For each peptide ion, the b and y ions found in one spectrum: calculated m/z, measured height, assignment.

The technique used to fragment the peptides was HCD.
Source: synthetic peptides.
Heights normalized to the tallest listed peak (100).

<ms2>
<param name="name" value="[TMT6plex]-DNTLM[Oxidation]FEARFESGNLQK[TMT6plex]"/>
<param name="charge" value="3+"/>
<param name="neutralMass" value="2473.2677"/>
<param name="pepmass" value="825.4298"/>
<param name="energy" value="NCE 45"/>
<MZ>345.197 376.276 459.240 504.334 560.288 617.418 654.367 673.372 689.886 731.461 754.407 788.483 820.407 827.941 875.515 901.459 967.476 1004.557 1096.518 1151.626</MZ>
<I>93 92 52 38 100 22 2 74 19 9 5 15 12 5 30 3 2 19 3 14</I>
<ann>"b1" "y1" "b2" "y2" "b3" "y3" "y9(2+)" "b4" "y10(2+)" "y4" "y11(2+)" "y5" "b5" "y12(2+)" "y6" "y13(2+)" "b6" "y7" "b7" "y8"</ann>
</ms2>

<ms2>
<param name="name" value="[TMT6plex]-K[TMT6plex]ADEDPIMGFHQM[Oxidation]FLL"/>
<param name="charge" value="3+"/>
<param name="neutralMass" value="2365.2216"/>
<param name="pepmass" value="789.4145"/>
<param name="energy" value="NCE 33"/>
<MZ>245.186 387.250 451.771 509.284 557.811 587.428 614.353 679.873 708.384 773.492 781.918 804.407 850.448 914.477 1017.562 1562.829</MZ>
<I>2 23 5 100 9 2 17 7 45 2 23 2 8 2 7 1</I>
<ann>"y2" "b3(2+)" "b4(2+)" "b5(2+)" "b6(2+)" "b1" "b7(2+)" "b8(2+)" "b9(2+)" "b3" "b10(2+)" "y6" "b11(2+)" "b12(2+)" "b5" "b10"</ann>
</ms2>

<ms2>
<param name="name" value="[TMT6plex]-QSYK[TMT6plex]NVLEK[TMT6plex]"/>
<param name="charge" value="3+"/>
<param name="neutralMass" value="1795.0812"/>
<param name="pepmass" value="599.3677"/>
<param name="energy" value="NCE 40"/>
<MZ>358.229 376.276 445.261 483.295 505.318 540.316 589.850 594.889 608.324 618.402 646.392 676.421 710.914 717.471 719.937 831.514 1079.625</MZ>
<I>33 100 13 13 31 33 24 6 9 35 11 8 11 10 26 14 8</I>
<ann>"b1" "y1" "b2" "b4(2+)" "y2" "b5(2+)" "b6(2+)" "y6(2+)" "b3" "y3" "b7(2+)" "y7(2+)" "b8(2+)" "y4" "y8(2+)" "y5" "b5"</ann>
</ms2>

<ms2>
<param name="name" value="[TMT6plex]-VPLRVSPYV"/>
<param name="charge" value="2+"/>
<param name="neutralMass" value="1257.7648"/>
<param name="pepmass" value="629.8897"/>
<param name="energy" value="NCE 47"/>
<MZ>118.086 281.150 329.239 348.242 378.202 397.776 426.291 441.292 465.234 489.819 539.375 571.350 720.404 833.488 930.541</MZ>
<I>2 19 100 19 14 1 6 2 6 1 19 1 2 1 25</I>
<ann>"y1" "y2" "b1" "b4(2+)" "y3" "b5(2+)" "b2" "b6(2+)" "y4" "b7(2+)" "b3" "b8(2+)" "y6" "y7" "y8"</ann>
</ms2>

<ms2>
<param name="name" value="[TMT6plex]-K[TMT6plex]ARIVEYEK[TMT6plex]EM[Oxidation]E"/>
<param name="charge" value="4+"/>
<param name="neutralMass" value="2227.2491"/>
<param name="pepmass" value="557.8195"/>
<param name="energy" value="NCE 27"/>
<MZ>148.060 272.194 295.096 385.925 391.202 424.138 440.280 483.294 578.384 602.380 645.394 659.916 694.406 724.437 781.396 910.439</MZ>
<I>19 2 19 15 2 4 8 25 8 67 100 5 31 9 6 2</I>
<ann>"y1" "b3(3+)" "y2" "b6(3+)" "y4(2+)" "y3" "b7(3+)" "b8(3+)" "b6(2+)" "b9(3+)" "b10(3+)" "b7(2+)" "b11(3+)" "b8(2+)" "y4" "y5"</ann>
</ms2>

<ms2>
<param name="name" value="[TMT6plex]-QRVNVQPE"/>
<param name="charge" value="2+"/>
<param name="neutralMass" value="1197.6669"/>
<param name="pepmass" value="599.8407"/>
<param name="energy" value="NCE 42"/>
<MZ>148.060 245.113 358.229 364.224 413.758 477.788 514.330 526.314 727.441 826.510 954.568</MZ>
<I>9 100 9 38 13 37 6 7 17 19 17</I>
<ann>"y1" "y2" "b1" "b4(2+)" "b5(2+)" "b6(2+)" "b2" "b7(2+)" "b4" "b5" "b6"</ann>
</ms2>

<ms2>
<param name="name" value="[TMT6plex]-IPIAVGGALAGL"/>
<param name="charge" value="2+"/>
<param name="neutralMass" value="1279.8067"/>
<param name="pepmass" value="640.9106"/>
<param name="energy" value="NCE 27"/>
<MZ>132.102 189.123 260.160 343.254 373.245 553.391 558.325 624.428 723.497 780.518 837.540 908.577 1021.661 1092.698 1149.719</MZ>
<I>10 17 20 13 13 7 3 23 27 7 20 100 27 7 3</I>
<ann>"y1" "y2" "y3" "b1" "y4" "b3" "y7" "b4" "b5" "b6" "b7" "b8" "b9" "b10" "b11"</ann>
</ms2>

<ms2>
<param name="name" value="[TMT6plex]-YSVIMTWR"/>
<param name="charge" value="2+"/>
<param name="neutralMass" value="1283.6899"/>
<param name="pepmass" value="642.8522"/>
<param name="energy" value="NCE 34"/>
<MZ>175.119 361.198 393.234 462.246 480.266 579.334 593.286 692.418 706.370 805.439 823.459 892.471 924.506 1110.586</MZ>
<I>100 16 47 10 31 58 12 91 23 16 72 64 70 11</I>
<ann>"y1" "y2" "b1" "y3" "b2" "b3" "y4" "b4" "y5" "y6" "b5" "y7" "b6" "b7"</ann>
</ms2>

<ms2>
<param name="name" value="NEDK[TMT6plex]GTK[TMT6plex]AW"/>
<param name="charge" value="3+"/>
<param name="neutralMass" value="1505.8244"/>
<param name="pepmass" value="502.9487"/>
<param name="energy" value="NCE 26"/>
<MZ>205.097 244.093 276.134 358.692 359.120 437.727 574.863 616.356 632.377 633.392 651.875 696.898 716.378 734.440 791.461</MZ>
<I>26 19 19 10 4 3 38 37 100 49 37 9 5 11 40</I>
<ann>"y1" "b2" "y2" "b4(2+)" "b3" "b6(2+)" "y6(2+)" "b7(2+)" "y7(2+)" "y3" "b8(2+)" "y8(2+)" "b4" "y4" "y5"</ann>
</ms2>

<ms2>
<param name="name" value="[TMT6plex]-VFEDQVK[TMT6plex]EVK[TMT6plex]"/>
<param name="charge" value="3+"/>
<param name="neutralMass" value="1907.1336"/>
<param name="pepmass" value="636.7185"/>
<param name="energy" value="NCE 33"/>
<MZ>329.239 376.276 475.344 476.307 481.326 530.860 594.889 604.387 605.350 652.403 652.884 716.924 717.406 720.377 766.940 790.458 848.435 947.504 961.645</MZ>
<I>27 22 14 4 15 8 100 16 10 14 21 9 22 48 11 40 6 4 4</I>
<ann>"b1" "y1" "y2" "b2" "y4(2+)" "y5(2+)" "y6(2+)" "y3" "b3" "y7(2+)" "b7(2+)" "y8(2+)" "b8(2+)" "b4" "b9(2+)" "y9(2+)" "b5" "b6" "y4"</ann>
</ms2>

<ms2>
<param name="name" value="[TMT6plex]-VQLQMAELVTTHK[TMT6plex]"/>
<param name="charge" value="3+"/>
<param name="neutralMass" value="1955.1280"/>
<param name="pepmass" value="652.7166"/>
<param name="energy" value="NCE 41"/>
<MZ>257.171 307.695 329.239 358.219 376.276 407.753 457.297 513.335 570.381 614.382 698.440 715.430 814.498 829.480 900.517 927.582 1029.560 1056.625 1127.662 1142.644 1241.713</MZ>
<I>36 8 15 8 84 3 55 54 38 31 100 45 17 39 35 5 61 3 2 9 1</I>
<ann>"y2(2+)" "y3(2+)" "b1" "y4(2+)" "y1" "y5(2+)" "b2" "y2" "b3" "y3" "b4" "y4" "y5" "b5" "b6" "y6" "b7" "y7" "y8" "b8" "b9"</ann>
</ms2>

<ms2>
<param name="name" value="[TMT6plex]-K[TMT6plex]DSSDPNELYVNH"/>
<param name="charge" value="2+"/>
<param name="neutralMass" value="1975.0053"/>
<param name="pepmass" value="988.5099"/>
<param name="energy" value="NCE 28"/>
<MZ>156.077 270.120 369.188 532.251 587.428 601.825 645.336 666.346 702.455 722.888 774.378 789.487 804.419 853.954 876.519 910.975 985.474 991.546 1202.642 1274.565 1331.684 1444.768 1607.832 1706.900 1820.943</MZ>
<I>25 47 21 22 5 1 9 15 17 35 3 1 59 58 3 67 55 100 2 4 7 10 6 7 3</I>
<ann>"y1" "y2" "y3" "y4" "b1" "b7(2+)" "y5" "b8(2+)" "b2" "b9(2+)" "y6" "b3" "b10(2+)" "b11(2+)" "b4" "b12(2+)" "y8" "b5" "b7" "y11" "b8" "b9" "b10" "b11" "b12"</ann>
</ms2>

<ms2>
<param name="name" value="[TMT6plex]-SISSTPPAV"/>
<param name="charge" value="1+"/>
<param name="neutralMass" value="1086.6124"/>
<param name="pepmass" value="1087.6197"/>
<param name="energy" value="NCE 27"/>
<MZ>286.176 317.202 383.229 430.286 484.277 517.318 604.350 705.398 802.451 970.541</MZ>
<I>2 2 49 8 2 7 15 100 1 8</I>
<ann>"y3" "b1" "y4" "b2" "y5" "b3" "b4" "b5" "b6" "b8"</ann>
</ms2>